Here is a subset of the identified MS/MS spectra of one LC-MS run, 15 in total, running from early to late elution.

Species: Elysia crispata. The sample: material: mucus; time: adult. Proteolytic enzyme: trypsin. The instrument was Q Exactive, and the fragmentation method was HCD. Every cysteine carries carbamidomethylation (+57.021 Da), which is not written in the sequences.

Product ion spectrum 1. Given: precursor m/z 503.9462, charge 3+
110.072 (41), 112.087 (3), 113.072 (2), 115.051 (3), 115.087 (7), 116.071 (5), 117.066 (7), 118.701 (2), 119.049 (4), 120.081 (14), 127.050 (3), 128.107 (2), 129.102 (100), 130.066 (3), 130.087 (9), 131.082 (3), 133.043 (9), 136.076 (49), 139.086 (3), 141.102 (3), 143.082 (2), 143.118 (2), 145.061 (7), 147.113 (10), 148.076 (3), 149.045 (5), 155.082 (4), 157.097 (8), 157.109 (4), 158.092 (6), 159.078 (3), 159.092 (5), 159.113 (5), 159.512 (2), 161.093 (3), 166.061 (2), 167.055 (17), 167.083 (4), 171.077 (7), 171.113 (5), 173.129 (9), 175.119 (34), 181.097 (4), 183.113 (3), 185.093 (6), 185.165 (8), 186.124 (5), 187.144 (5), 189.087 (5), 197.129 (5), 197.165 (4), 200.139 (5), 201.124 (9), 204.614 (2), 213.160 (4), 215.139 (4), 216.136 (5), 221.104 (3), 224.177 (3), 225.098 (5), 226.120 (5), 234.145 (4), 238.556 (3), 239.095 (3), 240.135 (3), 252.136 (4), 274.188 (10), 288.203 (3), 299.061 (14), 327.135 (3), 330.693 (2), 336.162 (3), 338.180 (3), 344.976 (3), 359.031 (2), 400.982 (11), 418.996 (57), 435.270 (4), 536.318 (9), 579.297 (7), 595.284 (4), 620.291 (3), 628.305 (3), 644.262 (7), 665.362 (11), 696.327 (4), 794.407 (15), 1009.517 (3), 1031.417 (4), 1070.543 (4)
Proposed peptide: KLTSASKEETFLR [0.90]
Modifications: none
Backbone bonds with an ion: 6 of 12
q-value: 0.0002
Fragment ions: {"112.087": "imm. R-17", "120.081": "imm. F", "157.109": "y1-18", "158.092": "y1-17", "175.119": "y1", "224.177": "b2-18", "288.203": "y2", "435.270": "y3", "536.318": "y4", "665.362": "y5", "794.407": "y6"}

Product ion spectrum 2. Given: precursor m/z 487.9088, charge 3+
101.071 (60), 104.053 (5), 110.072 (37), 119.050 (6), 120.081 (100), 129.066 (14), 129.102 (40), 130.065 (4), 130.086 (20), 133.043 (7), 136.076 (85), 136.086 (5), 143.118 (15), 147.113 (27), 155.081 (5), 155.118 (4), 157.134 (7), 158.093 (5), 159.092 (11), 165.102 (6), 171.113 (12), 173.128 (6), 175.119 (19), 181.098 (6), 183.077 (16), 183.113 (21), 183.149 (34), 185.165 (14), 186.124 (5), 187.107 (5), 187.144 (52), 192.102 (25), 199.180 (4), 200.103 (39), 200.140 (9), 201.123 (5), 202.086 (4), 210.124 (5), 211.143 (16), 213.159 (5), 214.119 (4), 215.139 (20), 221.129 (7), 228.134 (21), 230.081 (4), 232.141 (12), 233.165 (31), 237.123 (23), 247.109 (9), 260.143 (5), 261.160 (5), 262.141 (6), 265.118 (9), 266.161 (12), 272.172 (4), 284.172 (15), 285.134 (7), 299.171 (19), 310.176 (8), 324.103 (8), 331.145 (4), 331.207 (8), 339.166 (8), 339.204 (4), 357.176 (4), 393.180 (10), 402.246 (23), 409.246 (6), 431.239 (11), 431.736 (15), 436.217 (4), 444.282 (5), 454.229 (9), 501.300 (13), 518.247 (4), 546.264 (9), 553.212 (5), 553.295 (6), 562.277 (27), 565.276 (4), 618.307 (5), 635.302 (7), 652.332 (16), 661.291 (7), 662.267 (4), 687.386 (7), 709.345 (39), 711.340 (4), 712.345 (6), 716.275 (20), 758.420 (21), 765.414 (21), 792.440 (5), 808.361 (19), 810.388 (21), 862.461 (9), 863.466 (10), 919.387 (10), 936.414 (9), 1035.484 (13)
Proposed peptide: GAVAQVQFDDFHK [0.99]
Modifications: none
Backbone bonds with an ion: 11 of 12
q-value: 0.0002
Fragment ions: {"101.071": "a2", "110.072": "imm. H", "120.081": "imm. F", "129.066": "b2", "129.102": "y1-18", "130.086": "y1-17", "147.113": "y1", "200.140": "a3", "210.124": "b3-18", "228.134": "b3", "266.161": "y2-18", "284.172": "y2", "299.171": "b4", "331.145": "y5(2+)", "431.239": "y3", "518.247": "y8(2+)", "546.264": "y4", "661.291": "y5", "808.361": "y6", "919.387": "y7-17", "936.414": "y7", "1035.484": "y8"}

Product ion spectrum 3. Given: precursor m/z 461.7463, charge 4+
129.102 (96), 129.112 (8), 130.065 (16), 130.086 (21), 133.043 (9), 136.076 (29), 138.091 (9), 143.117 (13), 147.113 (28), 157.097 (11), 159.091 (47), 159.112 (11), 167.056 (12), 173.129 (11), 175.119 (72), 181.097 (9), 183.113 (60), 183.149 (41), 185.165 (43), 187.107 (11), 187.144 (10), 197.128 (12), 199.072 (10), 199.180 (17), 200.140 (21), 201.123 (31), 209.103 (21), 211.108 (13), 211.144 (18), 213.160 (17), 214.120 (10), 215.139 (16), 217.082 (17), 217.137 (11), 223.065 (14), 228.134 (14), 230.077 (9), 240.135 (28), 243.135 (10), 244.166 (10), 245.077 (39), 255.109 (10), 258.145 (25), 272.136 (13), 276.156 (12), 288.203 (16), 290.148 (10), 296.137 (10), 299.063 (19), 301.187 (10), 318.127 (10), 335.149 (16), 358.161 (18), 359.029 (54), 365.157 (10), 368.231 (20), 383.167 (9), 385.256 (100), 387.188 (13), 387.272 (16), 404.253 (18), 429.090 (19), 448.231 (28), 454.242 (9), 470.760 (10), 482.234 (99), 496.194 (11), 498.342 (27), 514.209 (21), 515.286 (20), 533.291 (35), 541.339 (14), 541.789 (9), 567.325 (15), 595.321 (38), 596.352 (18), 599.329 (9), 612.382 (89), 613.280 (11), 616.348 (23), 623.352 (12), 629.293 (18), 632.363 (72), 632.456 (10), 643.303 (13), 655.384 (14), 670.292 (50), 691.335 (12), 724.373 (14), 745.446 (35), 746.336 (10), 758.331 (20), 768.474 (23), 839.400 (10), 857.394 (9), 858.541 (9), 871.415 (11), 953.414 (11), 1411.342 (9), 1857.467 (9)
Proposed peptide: EVDRLEDELLVEKEK [0.99]
Modifications: none
Backbone bonds with an ion: 8 of 14
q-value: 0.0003
Fragment ions: {"129.102": "y1-18", "130.086": "y1-17", "147.113": "y1", "201.123": "a2", "211.108": "b2-18", "258.145": "y2-18", "276.156": "y2", "358.161": "internal LED", "387.188": "internal EKE", "404.253": "y3", "482.234": "b4-18", "515.286": "y4-18", "533.291": "y4", "595.321": "b5-18", "632.363": "y5", "724.373": "b6-18", "745.446": "y6", "839.400": "b7-18", "857.394": "b7", "858.541": "y7"}

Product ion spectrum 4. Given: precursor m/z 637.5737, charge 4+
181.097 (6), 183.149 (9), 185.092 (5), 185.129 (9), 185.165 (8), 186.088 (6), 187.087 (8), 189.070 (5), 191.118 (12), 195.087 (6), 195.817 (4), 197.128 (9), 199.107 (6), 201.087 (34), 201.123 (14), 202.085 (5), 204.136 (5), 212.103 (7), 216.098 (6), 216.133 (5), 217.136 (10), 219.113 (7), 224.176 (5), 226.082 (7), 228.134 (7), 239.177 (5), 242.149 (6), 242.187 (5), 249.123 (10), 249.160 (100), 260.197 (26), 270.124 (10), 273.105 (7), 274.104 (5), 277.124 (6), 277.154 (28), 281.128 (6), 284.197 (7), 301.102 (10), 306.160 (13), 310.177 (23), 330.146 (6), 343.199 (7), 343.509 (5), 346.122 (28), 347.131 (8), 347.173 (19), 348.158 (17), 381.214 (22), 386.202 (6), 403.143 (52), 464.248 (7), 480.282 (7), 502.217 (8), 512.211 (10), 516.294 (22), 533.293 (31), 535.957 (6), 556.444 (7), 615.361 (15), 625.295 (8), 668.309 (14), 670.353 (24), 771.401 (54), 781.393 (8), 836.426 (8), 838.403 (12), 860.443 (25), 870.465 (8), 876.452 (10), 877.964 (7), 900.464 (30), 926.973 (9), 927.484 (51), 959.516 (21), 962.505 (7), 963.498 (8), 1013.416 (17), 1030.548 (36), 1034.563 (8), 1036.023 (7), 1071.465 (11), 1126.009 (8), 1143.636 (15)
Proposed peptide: YLAEFATGTDRKEAAENSLVAYK [0.90]
Modifications: none
Backbone bonds with an ion: 7 of 22
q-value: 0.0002
Fragment ions: {"249.160": "a2", "277.154": "b2", "310.177": "y2", "381.214": "y3", "480.282": "y4", "876.452": "y16(2+)", "926.973": "y17(2+)", "1036.023": "y19(2+)"}
Likely co-fragmented peptide: KLAVNMVPFPR, 2+, precursor 636.37. Ions: b2 242.187, y4 516.294, y5 615.361, y7 860.443, y8 959.516, y9 1030.548, y10 1143.636

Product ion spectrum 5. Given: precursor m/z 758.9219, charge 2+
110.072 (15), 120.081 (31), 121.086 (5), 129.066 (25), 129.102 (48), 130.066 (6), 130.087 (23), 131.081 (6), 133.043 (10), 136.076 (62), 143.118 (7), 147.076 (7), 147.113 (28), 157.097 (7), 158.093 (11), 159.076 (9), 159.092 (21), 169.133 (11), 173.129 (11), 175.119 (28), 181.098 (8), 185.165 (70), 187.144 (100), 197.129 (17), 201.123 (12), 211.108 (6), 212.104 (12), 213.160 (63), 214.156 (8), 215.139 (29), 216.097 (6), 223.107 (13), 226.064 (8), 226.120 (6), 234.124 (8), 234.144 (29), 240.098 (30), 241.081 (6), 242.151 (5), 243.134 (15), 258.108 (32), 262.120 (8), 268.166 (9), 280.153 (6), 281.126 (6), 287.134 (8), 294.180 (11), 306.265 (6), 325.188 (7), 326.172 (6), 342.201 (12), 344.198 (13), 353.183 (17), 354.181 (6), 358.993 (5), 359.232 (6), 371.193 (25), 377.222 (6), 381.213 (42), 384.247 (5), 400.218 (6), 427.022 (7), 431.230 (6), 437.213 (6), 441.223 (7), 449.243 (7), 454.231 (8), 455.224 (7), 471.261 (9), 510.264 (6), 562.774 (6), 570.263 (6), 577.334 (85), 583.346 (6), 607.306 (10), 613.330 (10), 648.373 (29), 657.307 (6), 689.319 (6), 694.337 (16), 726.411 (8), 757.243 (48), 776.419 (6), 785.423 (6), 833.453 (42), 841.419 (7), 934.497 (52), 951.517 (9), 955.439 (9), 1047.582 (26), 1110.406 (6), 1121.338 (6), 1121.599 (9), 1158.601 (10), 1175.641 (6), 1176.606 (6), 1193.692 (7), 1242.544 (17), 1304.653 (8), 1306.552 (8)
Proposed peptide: VLEQLTGQAPVFSK [0.99]
Modifications: none
Backbone bonds with an ion: 10 of 13
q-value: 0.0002
Fragment ions: {"120.081": "imm. F", "121.086": "imm. F M+1", "129.102": "y1-18", "130.087": "y1-17", "147.113": "y1", "185.165": "a2", "213.160": "b2", "234.144": "y2", "268.166": "internal APV", "287.134": "internal TGQ", "342.201": "b3", "344.198": "internal PVF", "353.183": "internal LEQ-18", "371.193": "internal LEQ", "381.213": "y3", "400.218": "internal QLTG", "431.230": "internal PVFS", "577.334": "y5", "583.346": "b5", "648.373": "y6", "833.453": "y8", "934.497": "y9", "1047.582": "y10", "1158.601": "y11-17", "1175.641": "y11"}

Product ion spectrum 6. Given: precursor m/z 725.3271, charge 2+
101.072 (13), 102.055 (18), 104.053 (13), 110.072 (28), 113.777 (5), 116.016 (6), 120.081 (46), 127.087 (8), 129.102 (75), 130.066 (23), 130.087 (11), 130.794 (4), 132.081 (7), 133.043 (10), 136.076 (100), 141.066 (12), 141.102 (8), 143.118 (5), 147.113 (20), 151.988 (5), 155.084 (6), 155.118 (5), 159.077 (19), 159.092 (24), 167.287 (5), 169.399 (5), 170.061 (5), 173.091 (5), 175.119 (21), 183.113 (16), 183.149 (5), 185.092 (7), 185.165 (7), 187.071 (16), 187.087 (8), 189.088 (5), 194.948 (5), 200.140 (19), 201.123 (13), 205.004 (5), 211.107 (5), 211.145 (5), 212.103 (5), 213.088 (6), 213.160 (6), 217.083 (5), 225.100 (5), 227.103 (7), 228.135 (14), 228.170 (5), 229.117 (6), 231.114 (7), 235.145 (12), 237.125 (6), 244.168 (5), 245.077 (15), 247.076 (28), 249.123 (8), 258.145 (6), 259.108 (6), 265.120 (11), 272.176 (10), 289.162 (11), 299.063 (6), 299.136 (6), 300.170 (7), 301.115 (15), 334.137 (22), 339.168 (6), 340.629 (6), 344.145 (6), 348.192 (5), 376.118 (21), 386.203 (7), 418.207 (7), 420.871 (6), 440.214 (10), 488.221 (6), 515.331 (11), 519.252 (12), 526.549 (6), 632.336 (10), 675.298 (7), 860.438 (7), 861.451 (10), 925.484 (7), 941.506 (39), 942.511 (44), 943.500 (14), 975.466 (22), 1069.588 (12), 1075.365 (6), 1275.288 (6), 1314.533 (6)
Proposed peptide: MDEVDDLLTENR [0.90]
Modifications: none
Backbone bonds with an ion: 9 of 11
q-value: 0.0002
Fragment ions: {"102.055": "imm. E", "104.053": "imm. M", "175.119": "y1", "247.076": "b2", "289.162": "y2", "376.118": "b3", "418.207": "y3", "519.252": "y4", "632.336": "y5", "860.438": "y7", "975.466": "y8"}

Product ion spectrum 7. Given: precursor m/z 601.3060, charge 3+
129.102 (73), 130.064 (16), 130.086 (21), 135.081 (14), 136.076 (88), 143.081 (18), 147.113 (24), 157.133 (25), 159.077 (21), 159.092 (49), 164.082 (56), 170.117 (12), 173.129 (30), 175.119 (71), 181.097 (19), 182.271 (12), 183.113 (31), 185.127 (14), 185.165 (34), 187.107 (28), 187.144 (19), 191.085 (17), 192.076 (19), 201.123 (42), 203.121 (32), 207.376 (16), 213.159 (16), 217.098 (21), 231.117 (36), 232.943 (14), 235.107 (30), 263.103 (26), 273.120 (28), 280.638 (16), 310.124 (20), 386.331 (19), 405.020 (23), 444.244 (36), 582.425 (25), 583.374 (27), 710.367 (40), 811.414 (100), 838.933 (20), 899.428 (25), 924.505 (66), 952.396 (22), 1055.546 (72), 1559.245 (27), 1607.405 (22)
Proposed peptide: FDTGNLVMITGGHNLGR [0.90]
Modifications: none
Backbone bonds with an ion: 6 of 16
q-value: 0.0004
Fragment ions: {"175.119": "y1", "235.107": "a2", "263.103": "b2", "273.120": "internal TGN", "710.367": "y7", "811.414": "y8", "924.505": "y9", "1055.546": "y10"}

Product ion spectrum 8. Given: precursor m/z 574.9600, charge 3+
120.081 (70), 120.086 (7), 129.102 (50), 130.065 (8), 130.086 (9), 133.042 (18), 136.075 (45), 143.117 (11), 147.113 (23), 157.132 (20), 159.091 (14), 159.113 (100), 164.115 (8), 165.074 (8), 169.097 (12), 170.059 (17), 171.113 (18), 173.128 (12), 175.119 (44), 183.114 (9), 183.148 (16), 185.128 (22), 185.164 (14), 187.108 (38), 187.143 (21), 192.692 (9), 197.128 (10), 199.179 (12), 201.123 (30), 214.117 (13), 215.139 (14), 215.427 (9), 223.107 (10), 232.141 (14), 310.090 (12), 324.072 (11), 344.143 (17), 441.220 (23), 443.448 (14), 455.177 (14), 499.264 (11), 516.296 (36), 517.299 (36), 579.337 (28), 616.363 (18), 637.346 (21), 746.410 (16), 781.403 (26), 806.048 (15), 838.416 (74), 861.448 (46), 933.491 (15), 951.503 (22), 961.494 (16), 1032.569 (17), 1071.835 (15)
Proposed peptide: SVELDDLLGGSPVEHR [0.90]
Modifications: none
Backbone bonds with an ion: 7 of 15
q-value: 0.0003
Fragment ions: {"159.113": "a2", "169.097": "b2-18", "175.119": "y1", "187.108": "b2", "344.143": "internal LDD", "441.220": "y3", "637.346": "y5", "781.403": "y7", "838.416": "y8", "933.491": "y9-18", "951.503": "y9"}

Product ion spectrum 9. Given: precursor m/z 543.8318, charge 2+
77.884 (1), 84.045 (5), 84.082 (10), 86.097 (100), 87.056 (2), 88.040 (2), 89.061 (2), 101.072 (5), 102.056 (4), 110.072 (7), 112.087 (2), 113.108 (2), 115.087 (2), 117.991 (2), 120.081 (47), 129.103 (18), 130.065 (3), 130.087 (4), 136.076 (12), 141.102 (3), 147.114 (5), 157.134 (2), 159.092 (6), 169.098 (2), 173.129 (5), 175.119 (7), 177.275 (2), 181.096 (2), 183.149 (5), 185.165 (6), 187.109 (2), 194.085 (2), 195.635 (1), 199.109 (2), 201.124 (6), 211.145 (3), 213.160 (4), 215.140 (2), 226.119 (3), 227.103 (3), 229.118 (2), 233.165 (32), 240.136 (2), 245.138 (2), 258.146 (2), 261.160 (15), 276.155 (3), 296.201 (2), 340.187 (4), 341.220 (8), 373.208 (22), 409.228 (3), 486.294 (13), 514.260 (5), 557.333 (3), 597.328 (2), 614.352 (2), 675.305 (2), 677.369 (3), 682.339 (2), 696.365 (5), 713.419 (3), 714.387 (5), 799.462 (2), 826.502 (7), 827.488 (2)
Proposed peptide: LFLVQLPEK [0.99]
Modifications: none
Backbone bonds with an ion: 7 of 8
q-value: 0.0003
Fragment ions: {"84.045": "imm. E-18", "84.082": "imm. K-17", "86.097": "imm. L/I", "101.072": "imm. Q", "102.056": "imm. E", "120.081": "imm. F", "129.103": "y1-18", "130.087": "y1-17", "147.114": "y1", "183.149": "internal LP-28", "185.165": "internal LV-28", "199.109": "internal PE-28", "211.145": "internal LP", "213.160": "internal LV", "227.103": "internal PE", "233.165": "a2", "258.146": "y2-18", "261.160": "b2", "276.155": "y2", "340.187": "internal LPE", "341.220": "internal LVQ", "373.208": "y3", "486.294": "y4", "597.328": "y5-17", "614.352": "y5", "713.419": "y6", "826.502": "y7"}

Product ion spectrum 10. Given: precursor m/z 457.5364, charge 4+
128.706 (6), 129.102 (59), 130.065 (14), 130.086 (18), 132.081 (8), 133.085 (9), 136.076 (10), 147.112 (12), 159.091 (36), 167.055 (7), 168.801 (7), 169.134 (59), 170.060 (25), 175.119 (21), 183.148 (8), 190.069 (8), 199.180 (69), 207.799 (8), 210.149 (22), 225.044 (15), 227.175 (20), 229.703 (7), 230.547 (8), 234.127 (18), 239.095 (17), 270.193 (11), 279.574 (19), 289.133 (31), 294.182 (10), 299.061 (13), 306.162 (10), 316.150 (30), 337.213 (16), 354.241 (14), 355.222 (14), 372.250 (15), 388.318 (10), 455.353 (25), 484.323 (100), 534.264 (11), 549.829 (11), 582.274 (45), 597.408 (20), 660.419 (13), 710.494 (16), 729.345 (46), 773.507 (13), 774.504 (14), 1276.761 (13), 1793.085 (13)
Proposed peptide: LLPVKENFLLRPIFK [0.90]
Modifications: none
Backbone bonds with an ion: 6 of 14
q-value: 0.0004
Fragment ions: {"129.102": "y1-18", "130.086": "y1-17", "147.112": "y1", "199.180": "a2", "227.175": "b2", "294.182": "y2", "660.419": "y5", "773.507": "y6", "1276.761": "y10"}

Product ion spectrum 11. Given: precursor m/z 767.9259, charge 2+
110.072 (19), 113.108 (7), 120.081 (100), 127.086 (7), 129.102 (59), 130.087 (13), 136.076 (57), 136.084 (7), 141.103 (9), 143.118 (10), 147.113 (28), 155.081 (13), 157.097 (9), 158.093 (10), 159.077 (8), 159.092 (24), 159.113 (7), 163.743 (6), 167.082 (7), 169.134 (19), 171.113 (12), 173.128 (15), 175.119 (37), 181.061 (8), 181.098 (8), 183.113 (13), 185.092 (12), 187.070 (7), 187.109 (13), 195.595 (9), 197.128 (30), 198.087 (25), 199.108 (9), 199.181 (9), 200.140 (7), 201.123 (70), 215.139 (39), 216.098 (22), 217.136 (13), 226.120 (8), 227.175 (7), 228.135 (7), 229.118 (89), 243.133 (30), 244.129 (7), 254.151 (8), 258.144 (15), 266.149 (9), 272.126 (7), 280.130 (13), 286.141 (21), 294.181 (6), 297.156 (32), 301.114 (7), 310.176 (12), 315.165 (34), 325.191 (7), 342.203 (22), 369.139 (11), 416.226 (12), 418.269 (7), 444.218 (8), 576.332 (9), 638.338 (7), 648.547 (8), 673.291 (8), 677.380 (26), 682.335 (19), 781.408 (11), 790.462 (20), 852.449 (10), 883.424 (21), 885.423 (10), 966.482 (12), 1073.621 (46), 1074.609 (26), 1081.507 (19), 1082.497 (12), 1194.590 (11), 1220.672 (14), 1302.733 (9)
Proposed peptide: QSVFPSVITASLASK [0.99]
Modifications: none
Backbone bonds with an ion: 8 of 14
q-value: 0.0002
Fragment ions: {"120.081": "imm. F", "129.102": "y1-18", "130.087": "y1-17", "147.113": "y1", "198.087": "b2-18", "216.098": "b2", "297.156": "b3-18", "315.165": "b3", "418.269": "y4", "444.218": "b4-18", "576.332": "y6", "677.380": "y7", "790.462": "y8", "1073.621": "y11", "1220.672": "y12", "1302.733": "y13-17"}

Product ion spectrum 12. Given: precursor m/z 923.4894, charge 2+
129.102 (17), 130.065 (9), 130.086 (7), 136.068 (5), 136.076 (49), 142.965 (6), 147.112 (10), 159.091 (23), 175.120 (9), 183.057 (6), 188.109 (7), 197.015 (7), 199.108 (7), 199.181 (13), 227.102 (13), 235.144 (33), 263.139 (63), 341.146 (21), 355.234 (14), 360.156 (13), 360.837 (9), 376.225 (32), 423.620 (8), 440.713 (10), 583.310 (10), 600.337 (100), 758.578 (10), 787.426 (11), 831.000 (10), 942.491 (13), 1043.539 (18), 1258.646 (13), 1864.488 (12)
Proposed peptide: YVLIQWTGEGVPENIK [0.90]
Modifications: none
Backbone bonds with an ion: 6 of 15
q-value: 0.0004
Fragment ions: {"129.102": "y1-18", "130.086": "y1-17", "136.076": "imm. Y", "147.112": "y1", "159.091": "imm. W", "199.108": "internal PE-28", "227.102": "internal PE", "235.144": "a2", "263.139": "b2", "341.146": "internal PEN", "355.234": "internal LIQ", "376.225": "b3", "583.310": "y5-17", "600.337": "y5", "942.491": "y9", "1043.539": "y10"}

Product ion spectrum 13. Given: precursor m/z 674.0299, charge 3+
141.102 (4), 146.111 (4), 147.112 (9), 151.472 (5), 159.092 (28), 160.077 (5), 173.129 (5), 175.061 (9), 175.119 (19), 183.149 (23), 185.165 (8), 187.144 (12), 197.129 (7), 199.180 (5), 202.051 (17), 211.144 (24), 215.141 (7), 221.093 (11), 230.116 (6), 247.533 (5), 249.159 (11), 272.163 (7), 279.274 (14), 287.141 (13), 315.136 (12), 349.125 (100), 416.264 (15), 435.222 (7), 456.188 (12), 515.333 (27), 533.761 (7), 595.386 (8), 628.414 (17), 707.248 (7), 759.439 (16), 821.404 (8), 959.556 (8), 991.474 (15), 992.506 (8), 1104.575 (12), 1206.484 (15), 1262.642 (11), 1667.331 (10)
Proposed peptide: YGITPLLSAIFEGHTSSVK [0.90]
Modifications: none
Backbone bonds with an ion: 6 of 18
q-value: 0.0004
Fragment ions: {"147.112": "y1", "221.093": "b2", "435.222": "b4", "991.474": "y9", "1104.575": "y10", "1262.642": "y12"}

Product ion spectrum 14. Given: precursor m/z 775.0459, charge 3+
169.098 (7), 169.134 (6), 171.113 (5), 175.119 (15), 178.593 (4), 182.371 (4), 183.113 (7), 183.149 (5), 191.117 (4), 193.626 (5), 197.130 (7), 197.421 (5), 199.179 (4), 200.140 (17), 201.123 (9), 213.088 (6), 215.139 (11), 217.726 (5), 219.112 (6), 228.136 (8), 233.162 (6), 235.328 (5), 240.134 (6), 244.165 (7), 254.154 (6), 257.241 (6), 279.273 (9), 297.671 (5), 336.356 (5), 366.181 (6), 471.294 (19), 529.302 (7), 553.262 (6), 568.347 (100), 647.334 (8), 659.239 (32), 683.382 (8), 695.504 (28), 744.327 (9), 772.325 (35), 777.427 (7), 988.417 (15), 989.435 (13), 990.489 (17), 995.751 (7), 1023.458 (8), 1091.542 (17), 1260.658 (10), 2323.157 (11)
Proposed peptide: HGGEDYIFSLLTGYSDPPAGVK [0.90]
Modifications: none
Backbone bonds with an ion: 7 of 21
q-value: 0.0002
Fragment ions: {"169.098": "internal PA", "183.113": "internal SL-18", "197.130": "internal LT-18", "201.123": "internal SL", "213.088": "internal DP", "215.139": "internal LT", "228.136": "internal AGV", "471.294": "y5", "568.347": "y6", "659.239": "b6", "683.382": "y7", "772.325": "b7", "988.417": "b9-18", "990.489": "y10", "1091.542": "y11"}

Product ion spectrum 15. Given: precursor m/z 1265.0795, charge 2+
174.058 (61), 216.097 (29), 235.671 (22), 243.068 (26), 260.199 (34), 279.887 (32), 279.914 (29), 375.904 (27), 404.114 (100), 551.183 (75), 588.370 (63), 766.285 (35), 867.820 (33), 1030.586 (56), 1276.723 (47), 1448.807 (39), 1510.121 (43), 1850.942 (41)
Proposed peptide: [Acetyl]-MDDFQSGEETAFVVDEVTNIIK [0.90]
Modifications: acetylation on the N-terminus
Backbone bonds with an ion: 10 of 21
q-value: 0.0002
Fragment ions: {"174.058": "b1", "260.199": "y2", "404.114": "b3", "551.183": "b4", "588.370": "y5", "766.285": "b6", "1030.586": "y9", "1276.723": "y11", "1448.807": "y13", "1850.942": "y17"}